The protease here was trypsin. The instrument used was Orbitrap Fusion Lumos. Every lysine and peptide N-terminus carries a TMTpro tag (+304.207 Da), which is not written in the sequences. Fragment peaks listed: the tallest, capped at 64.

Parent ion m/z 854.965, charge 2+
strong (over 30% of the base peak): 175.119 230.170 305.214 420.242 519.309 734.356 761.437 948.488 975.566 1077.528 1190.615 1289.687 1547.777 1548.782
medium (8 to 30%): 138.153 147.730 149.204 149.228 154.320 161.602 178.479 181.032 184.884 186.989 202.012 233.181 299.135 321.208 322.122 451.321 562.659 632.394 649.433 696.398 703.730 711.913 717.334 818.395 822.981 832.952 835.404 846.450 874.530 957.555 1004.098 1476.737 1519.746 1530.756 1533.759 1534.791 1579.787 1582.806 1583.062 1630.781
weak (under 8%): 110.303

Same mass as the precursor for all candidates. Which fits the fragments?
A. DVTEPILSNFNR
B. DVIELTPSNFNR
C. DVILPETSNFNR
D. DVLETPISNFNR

B
Matched b and y ion counts: 7 for A, 13 for B, 8 for C and 10 for D.

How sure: 99%
Identified fragments:
| m/z | ion |
|---|---|
| 175.119 | y1 |
| 299.135 | internal PSN |
| 305.214 | intact tag |
| 420.242 | b1 |
| 519.309 | b2 |
| 632.394 | b3 |
| 717.334 | y6-NH3 |
| 734.356 | y6 |
| 761.437 | b4 |
| 835.404 | y7 |
| 846.450 | prec-NH3^2+ |
| 948.488 | y8 |
| 957.555 | b6-H2O |
| 975.566 | b6 |
| 1077.528 | y9 |
| 1190.615 | y10 |
| 1289.687 | y11 |
| 1534.791 | b11 |